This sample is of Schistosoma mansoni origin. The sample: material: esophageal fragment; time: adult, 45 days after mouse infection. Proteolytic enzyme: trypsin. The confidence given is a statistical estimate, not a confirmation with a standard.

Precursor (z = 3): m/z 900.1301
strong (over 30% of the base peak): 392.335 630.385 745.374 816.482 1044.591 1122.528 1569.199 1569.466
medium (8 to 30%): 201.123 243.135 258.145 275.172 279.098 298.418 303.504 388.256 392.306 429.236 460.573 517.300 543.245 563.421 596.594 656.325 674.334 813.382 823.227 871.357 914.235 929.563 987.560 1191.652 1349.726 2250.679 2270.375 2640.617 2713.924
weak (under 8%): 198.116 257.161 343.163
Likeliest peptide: TDDKTIAVYDLGGGTFDISVLEIQK
Confidence: 99%
PTMs: none
Molecular formula: C120H192N28O42
Monoisotopic mass: 2697.3749 Da
Precursor mass error: -2.4 ppm
Intensity explained: 52%
Protein: Putative heat shock protein 70 (Hsp70) (A0A3Q0KK62)
Position in protein: 212-236
Taxon: Schistosoma mansoni
Measured neutral mass: 2697.368 Da
Stretches of unproven order: T1-I6, V8-D10, L11-G13, G14-T15, S19-V20, Q24-K25
Labelled peaks:
201.12: int IS
243.14: int LE
257.16: y2-H2O
258.15: y2-NH3
275.17: y2
279.10: int YD
343.16: int DLGG
388.26: y3
429.24: int SVLE
517.30: y4
543.25: b5-H2O
630.39: y5
656.33: b6-H2O
674.33: b6
745.37: b7
816.48: y7
929.56: y8
1044.59: y9
1122.53: b10
1191.65: y10
1349.73: y12